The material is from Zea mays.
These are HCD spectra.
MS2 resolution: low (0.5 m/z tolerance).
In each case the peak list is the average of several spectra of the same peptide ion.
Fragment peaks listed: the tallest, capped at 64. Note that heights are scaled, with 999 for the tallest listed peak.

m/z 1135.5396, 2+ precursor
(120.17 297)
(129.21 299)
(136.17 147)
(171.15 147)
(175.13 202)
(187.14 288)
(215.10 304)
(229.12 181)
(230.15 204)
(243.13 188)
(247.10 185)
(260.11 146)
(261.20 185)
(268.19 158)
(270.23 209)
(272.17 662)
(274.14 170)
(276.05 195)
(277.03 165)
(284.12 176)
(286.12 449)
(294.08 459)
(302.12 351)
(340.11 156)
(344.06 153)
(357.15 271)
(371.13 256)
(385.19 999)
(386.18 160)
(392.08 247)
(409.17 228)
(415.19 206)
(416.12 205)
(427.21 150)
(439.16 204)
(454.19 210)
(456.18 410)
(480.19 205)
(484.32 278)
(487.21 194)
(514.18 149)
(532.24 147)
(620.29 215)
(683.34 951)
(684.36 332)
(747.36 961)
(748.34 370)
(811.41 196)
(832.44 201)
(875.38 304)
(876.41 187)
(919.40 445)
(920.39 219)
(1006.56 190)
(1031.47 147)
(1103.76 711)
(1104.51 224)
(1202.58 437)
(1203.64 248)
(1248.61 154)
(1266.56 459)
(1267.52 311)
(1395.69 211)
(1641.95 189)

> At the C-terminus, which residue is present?
K, that is, lysine.

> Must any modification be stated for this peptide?
Yes. On the peptide: oxidation on M19.

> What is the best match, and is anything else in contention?
1) VGLDVFEDEPYMKPGLADM[+15.9949]K (confidence 99%)

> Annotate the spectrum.
120.17 imm. F; 129.21 a2 or y1-H2O; 136.17 imm. Y; 270.23 b3; 276.05 y2-H2O; 294.08 y2; 357.15 a4; 385.19 b4; 386.18 b4+i; 392.08 y3-NH3; 409.17 y3; 480.19 y4; 484.32 b5; 747.36 y7; 748.34 y7+i; 875.38 b8 or y8; 1006.56 y9; 1248.61 y11-H2O; 1266.56 y11; 1267.52 y11+i; 1395.69 y12

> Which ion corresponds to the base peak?
The peak at m/z 385.19 is assigned to b4, which represents the first 4 residues (VGLD), charge 1+.